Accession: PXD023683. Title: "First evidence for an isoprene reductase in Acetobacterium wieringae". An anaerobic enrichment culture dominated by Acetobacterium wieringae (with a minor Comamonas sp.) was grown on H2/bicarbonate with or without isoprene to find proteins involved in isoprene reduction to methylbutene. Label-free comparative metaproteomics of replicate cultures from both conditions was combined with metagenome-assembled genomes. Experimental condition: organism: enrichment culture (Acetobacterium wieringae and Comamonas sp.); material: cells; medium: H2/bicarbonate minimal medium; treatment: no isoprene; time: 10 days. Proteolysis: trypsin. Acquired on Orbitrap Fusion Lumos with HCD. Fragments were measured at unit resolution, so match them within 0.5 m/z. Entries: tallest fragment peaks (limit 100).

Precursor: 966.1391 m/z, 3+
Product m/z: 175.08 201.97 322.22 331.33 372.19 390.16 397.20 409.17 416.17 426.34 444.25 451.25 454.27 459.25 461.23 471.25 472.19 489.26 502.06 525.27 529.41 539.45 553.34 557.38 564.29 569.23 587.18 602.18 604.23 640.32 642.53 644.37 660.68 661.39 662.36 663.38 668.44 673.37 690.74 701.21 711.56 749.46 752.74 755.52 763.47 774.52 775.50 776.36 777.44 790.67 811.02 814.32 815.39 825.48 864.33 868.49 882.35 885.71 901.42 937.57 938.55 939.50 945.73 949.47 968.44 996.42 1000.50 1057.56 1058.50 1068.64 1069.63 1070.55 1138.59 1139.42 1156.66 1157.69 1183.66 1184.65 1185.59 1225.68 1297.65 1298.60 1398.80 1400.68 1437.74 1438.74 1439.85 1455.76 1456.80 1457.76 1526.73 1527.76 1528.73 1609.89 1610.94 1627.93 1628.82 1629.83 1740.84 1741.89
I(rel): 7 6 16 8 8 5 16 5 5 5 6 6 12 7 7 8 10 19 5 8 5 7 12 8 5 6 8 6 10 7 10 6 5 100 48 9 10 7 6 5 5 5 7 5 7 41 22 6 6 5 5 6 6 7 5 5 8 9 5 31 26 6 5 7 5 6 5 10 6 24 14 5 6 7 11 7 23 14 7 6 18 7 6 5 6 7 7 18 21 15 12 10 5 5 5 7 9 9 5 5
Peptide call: STSNVDPLADGVLTAGTNDMYLPLEFR
Estimated probability: 99%
Close rivals: nothing close
Formula: C126H198N32O44S | Error: -0.2 ppm | Bond coverage: 20 of 26 | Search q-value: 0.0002
Fragment annotation:
mz,ion
661.39,y5
662.36,y5 isotope
774.52,y6
937.57,y7
1068.64,y8
1183.66,y9
775.50,y6 isotope
489.26,b5
1455.76,y12
1297.65,y10
322.22,y2
1069.63,y8 isotope
1184.65,y9 isotope
1526.73,y13
1156.66,b12
604.23,b6
472.19,b5-NH3
1057.56,b11
1527.76,y13 isotope
1628.82,y14 isotope
331.33,y5 2+
587.18,b6-NH3
372.19,b4-H2O
471.25,b5-H2O
1439.85,y12-NH3 isotope
1438.74,y12-NH3
1627.93,y14
1298.60,y10 isotope
175.08,y1
1157.69,b12 isotope
673.37,a7
451.25,y3
1437.74,y12-H2O
1058.50,b11 isotope
1398.80,y11
644.37,y5-NH3
1741.89,y15 isotope
390.16,b4
564.29,y4
1740.84,y15
868.49,b9-NH3
1000.50,b10